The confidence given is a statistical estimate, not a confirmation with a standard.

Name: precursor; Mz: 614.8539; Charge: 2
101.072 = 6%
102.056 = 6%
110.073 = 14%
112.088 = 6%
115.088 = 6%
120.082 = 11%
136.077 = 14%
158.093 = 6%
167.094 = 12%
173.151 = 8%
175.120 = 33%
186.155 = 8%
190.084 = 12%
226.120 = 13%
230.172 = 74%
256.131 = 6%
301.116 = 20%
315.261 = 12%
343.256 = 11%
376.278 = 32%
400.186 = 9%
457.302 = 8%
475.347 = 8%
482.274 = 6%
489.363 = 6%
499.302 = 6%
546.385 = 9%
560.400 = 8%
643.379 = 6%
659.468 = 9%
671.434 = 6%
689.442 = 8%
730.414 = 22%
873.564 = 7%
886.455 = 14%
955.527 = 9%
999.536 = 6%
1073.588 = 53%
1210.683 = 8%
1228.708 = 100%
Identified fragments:
* 101.07 = imm(Q)
* 112.09 = imm(R-NH3)
* 158.09 = y1-NH3
* 175.12 = y1
* 230.17 = intact tag
* 315.26 = a1
* 343.26 = b1
* 457.30 = b2
* 482.27 = y4-NH3
* 499.30 = y4
* 643.38 = b3
* 730.41 = b4
* 886.46 = y7
* 955.53 = b6
* 1228.71 = p
Best candidate: [TMT6plex]-INWSPQVR, 0.99
Mods: a TMT 6/10/11-plex tag on the N-terminus | Chemical formula: C53[13C]4H90N15[15N]O14 | Monoisotopic mass: 1227.6927 Da | Precursor mass error: +0.4 ppm | From protein: DctP family TRAP transporter solute-binding subunit (H16_A1328, Q0KC03) | Protein positions: 99-106 | Precursor neutral mass: 1227.693 Da | Cleavage: one end was not made by the enzyme | Order taken from the database: P5-Q6

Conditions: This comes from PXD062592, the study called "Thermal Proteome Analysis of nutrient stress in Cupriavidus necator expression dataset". Sample: Cupriavidus necator H16. The sample: strain: H16; material: cells. The protease used was trypsin. Measurements were performed with Q Exactive as the instrument. Charge deconvolution was applied to those fragments whose charge was readable.